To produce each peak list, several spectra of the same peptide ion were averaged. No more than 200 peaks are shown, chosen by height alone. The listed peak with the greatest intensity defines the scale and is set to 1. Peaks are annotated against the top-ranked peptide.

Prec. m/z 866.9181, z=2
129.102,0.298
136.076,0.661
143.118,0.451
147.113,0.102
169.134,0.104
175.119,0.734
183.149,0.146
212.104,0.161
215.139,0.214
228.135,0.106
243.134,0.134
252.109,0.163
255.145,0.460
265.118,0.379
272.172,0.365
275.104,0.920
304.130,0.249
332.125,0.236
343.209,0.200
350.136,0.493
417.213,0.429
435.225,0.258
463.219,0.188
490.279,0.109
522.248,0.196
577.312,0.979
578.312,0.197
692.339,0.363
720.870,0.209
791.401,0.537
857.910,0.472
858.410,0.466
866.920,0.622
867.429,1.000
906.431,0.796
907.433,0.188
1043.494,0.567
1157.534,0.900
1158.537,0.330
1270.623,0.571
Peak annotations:
175.12 y1 +R
272.17 y2 +P
343.21 y3 +A
490.28 y4 +F
577.31 y5 +S
692.34 y6 +D
791.40 y7 +V
906.43 y8 +D
1043.49 y9 +H
522.25 y9^2
1157.53 y10 +N
1270.62 y11 +I
720.87 y13^2 +GI
350.14 b3 +EYG
463.22 b4 +I
255.15 y2-17
275.10 b2-18
332.13 b3-18
265.12 a2
435.23 a4
857.91 parent-18^2
866.92 parent^2
228.14 int IN
252.11 int NH
136.08 Imm-Y
578.31 y5 13C
858.41 parent-18^2 13C
867.43 parent^2 13C
907.43 y8 13C
1158.54 y10 13C
Proposed peptide: EYGIINHDVDSFAPR (secure)
Chemical formula: C77H113N21O25 | Intensity explained: 86% | Taxon: Escherichia coli | Residues whose order the peaks leave open: E1-Y2

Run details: Taxonomy: Escherichia coli. Fragmentation type: HCD.